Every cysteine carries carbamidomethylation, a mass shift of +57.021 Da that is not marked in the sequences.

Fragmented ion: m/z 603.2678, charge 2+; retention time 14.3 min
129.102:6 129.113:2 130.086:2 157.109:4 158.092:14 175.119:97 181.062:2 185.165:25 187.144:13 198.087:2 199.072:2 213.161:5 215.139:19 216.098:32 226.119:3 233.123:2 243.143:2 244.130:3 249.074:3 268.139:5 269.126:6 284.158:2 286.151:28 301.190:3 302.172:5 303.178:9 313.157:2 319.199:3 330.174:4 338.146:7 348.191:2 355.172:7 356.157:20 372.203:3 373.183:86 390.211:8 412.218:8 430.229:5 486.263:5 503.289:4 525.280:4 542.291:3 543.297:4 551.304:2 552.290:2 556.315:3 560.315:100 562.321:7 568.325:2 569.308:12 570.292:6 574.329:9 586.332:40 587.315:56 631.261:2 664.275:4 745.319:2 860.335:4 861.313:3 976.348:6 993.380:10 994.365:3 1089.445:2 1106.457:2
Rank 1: VIDKTGNDNDD (confidence 0.90)
Mods: none | Formula: C47H76N14O23 | Theoretical neutral mass: 1204.5208 Da | Precursor mass error: +0.2 ppm | Cleavages seen: 3 of 10 | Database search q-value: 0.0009 | Protein match: Prothrombin (f2, A0A8C4GZK5) | Measured neutral mass: 1204.521 Da | Order not shown by the fragments: D3-N9
Peak assignments:
185.165 → a2
993.380 → y9
976.348 → y9-NH3
213.161 → b2
860.335 → y8-H2O
249.074 → y2
861.313 → y8-NH3
1089.445 → y10-NH3
1106.457 → y10

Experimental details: The sample was prepared from Dicentrarchus labrax. Sample conditions: material: blood serum. Cleaved with trypsin. Analysis was carried out on Orbitrap Exploris 480.